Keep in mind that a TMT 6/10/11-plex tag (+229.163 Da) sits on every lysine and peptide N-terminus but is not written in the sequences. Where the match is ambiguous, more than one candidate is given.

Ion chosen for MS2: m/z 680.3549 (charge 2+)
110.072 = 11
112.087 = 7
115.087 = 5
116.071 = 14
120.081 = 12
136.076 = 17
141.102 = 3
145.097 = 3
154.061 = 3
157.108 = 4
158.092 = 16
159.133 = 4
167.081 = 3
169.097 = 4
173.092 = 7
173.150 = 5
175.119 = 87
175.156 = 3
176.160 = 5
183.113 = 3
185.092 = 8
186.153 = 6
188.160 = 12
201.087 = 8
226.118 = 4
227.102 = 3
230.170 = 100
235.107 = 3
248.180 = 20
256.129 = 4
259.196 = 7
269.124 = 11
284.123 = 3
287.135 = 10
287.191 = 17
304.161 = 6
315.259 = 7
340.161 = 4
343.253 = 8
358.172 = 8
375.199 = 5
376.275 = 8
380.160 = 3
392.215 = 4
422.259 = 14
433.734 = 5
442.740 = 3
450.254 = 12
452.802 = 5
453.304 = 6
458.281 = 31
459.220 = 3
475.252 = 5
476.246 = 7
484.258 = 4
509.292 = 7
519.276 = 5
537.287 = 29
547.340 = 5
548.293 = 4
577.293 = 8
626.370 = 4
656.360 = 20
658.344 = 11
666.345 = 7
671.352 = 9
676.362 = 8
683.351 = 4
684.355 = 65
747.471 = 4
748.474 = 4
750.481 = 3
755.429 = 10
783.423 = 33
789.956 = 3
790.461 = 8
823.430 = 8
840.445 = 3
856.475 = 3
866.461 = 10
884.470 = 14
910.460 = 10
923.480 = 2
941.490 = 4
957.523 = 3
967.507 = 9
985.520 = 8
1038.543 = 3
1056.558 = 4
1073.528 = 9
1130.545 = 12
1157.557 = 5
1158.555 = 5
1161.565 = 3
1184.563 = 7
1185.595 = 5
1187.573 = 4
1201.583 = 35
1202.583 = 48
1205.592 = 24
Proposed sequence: GYSFVTTAER (99%)
Modifications: only the fixed ones | Molecular formula: C58[13C]4H95N14[15N]O19 | Monoisotopic mass: 1358.7033 Da | Matched intensity: 60% | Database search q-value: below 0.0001 | Neutral mass: 1358.695 Da | Order not fixed by the main ion series: none
Peaks accounted for: 112.087 immonium R-NH3 | 120.081 immonium F | 136.076 immonium Y | 145.097 int TA-CO | 157.108 y(1)-H2O | 158.092 y(1)-NH3 | 173.092 int TA | 175.119 y(1) | 201.087 int AE | 230.170 whole tag | 235.107 int SF | 259.196 a(1) | 287.135 y(2)-NH3 | 287.191 b(1) | 304.161 y(2) | 358.172 y(3)-NH3 | 375.199 y(3) | 422.259 a(2) | 450.254 b(2) | 459.220 y(4)-NH3 | 476.246 y(4) | 509.292 a(3) | 519.276 b(3)-H2O | 537.287 b(3) | 577.293 y(5) | 656.360 a(4) | 666.345 b(4)-H2O | 671.352 p-H2O++ | 676.362 y(6) | 684.355 b(4) | 755.429 a(5) | 783.423 b(5) | 823.430 y(7) | 856.475 a(6) | 866.461 b(6)-H2O | 884.470 b(6) | 910.460 y(8) | 957.523 a(7) | 967.507 b(7)-H2O | 985.520 b(7) | 1038.543 b(8)-H2O | 1056.558 b(8) | 1073.528 y(9) | 1185.595 b(9)

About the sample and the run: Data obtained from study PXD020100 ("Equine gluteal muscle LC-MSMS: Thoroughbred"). The biological source of the sample is Equus caballus. The sample: strain: Thoroughbred; material: gluteus medius muscle; mixed groups: 5 RER-susceptible and 5 control horses in one TMT11 multiplex. The proteins were cleaved with trypsin. The measurements were made on Q Exactive HF.